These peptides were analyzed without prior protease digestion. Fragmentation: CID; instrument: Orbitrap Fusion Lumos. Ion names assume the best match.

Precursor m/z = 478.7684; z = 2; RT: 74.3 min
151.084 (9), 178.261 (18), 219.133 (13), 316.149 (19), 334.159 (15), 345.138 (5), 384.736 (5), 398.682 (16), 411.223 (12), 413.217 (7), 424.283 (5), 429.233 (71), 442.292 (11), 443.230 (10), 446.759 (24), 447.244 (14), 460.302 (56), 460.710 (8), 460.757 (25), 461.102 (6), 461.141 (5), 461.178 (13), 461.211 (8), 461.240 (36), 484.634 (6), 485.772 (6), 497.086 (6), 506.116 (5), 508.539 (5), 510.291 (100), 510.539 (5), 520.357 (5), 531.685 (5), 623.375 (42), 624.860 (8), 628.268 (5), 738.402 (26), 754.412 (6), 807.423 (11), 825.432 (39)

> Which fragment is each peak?
219.13: y2 | 334.16: y3 | 447.24: y4 | 411.22: b4 | 510.29: b5 | 623.38: b6 | 738.40: b7 | 825.43: b8 | 316.15: y3-H2O | 429.23: y4-H2O | 807.42: b8-H2O

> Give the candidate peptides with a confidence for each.
LPAEVLDSL (confident)